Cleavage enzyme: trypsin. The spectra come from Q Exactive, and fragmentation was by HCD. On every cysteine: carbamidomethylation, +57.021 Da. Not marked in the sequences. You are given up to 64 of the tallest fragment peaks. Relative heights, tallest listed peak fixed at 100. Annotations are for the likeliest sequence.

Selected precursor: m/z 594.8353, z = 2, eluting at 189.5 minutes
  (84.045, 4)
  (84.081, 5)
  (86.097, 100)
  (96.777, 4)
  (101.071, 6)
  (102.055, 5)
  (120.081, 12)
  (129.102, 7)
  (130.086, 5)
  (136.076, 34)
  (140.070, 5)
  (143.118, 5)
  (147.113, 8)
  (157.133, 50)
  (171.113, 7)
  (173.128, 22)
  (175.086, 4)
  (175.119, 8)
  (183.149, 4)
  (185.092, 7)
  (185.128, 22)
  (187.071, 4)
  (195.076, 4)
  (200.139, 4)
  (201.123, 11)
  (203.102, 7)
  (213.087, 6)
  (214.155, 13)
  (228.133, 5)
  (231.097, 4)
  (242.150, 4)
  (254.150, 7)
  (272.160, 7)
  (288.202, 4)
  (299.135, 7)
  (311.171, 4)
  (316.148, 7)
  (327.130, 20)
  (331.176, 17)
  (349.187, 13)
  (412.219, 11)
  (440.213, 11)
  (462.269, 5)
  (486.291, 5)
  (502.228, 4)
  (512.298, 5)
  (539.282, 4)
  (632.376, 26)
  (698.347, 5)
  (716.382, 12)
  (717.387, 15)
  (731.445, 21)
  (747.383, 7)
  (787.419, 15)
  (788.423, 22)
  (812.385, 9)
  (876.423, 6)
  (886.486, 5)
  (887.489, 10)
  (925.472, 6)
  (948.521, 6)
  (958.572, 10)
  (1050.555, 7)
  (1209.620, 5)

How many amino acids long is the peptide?
Number of residues: 11.

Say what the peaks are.
  147.11 y1
  349.19 y2
  462.27 y3
  632.38 y5
  731.45 y6
  958.57 y9
  231.10 b2
  129.10 y1-H2O
  130.09 y1-NH3
  331.18 y2-H2O
  213.09 b2-H2O
  327.13 b4-H2O
  440.21 b5-H2O
  539.28 b6-H2O
  102.06 a1
  203.10 a2
  228.13 int GGL
  84.05 imm(E-H2O)
  84.08 imm(K-NH3)
  86.10 imm(L/I)

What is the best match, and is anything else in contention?
1) ETGGLVGLIW[+15.9949]K 90%

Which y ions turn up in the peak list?
y1, y2, y3, y5, y6 and y9.